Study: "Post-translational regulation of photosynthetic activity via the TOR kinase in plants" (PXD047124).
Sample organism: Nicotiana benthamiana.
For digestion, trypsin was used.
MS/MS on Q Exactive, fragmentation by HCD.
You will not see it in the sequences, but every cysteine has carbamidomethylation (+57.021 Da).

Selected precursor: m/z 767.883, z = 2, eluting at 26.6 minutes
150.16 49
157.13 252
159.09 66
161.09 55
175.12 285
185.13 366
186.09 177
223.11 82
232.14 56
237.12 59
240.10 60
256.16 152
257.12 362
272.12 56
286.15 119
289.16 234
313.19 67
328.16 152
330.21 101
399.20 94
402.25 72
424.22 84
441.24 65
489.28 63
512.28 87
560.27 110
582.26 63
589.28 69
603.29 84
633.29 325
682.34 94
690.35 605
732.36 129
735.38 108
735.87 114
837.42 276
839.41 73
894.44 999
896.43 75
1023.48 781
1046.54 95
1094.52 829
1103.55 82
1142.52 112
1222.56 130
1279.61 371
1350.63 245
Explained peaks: {"y1": 175.12, "y2": 232.14, "y3": 289.16, "y4": 402.25, "y5": 489.28, "y8": 690.35, "y9": 837.42, "y10": 894.44, "y11": 1023.48, "y12": 1094.52, "y13": 1222.56, "y14": 1279.61, "y15": 1350.63, "y16^2": 732.36, "b2": 185.13, "b3": 256.16, "b4": 313.19, "b5": 441.24, "b6": 512.28, "b5-NH3": 424.22, "a2": 157.13, "int. GQ": 186.09, "int. AGQ": 257.12, "int. AGQA": 328.16}
Hits: {"ALAGQAEGFGGSSIGGR": "confident, 99%"}
Modified residues: none
Calculated mass: 1533.7536 Da
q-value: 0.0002
Residues whose order the peaks leave open: G10-S12